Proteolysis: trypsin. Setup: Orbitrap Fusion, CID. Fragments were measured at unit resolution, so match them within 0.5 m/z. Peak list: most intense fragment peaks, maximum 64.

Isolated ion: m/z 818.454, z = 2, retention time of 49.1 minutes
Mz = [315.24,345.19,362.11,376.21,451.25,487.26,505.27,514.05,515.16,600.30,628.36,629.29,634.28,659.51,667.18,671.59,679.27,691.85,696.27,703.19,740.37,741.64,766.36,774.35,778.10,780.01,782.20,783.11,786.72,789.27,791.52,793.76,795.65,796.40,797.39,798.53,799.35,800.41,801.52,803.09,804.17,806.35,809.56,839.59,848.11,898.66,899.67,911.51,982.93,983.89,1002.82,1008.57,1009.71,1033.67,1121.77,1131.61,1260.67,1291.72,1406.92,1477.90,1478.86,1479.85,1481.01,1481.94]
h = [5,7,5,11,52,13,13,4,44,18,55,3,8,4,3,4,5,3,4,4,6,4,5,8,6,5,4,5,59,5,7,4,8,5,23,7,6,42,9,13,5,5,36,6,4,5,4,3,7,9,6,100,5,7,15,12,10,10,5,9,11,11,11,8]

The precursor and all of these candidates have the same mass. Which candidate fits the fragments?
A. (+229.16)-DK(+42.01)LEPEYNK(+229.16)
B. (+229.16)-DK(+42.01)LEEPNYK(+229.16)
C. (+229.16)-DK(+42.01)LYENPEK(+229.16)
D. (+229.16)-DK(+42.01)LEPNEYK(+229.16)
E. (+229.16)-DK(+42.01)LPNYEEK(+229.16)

(+229.16)-DK(+42.01)LPNYEEK(+229.16) (E). Per candidate, the matched b and y ions number 10 for A, 9 for B, 11 for C, 9 for D and 15 for E.

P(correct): 99%
Fragment ions:
| m/z | ion |
|---|---|
| 345.19 | b1 |
| 376.21 | y1 |
| 487.26 | a2 or y2-H2O |
| 505.27 | y2 |
| 515.16 | b2 |
| 600.30 | a3 |
| 628.36 | b3 |
| 629.29 | b3 iso1 |
| 634.28 | y3 |
| 797.39 | y4 |
| 798.53 | y4 iso1 |
| 809.56 | precursor-H2O²⁺ |
| 839.59 | b5 |
| 911.51 | y5 |
| 1008.57 | y6 |
| 1009.71 | y6 iso1 |
| 1121.77 | y7 |
| 1131.61 | b7 |
| 1260.67 | b8 |
| 1291.72 | y8 |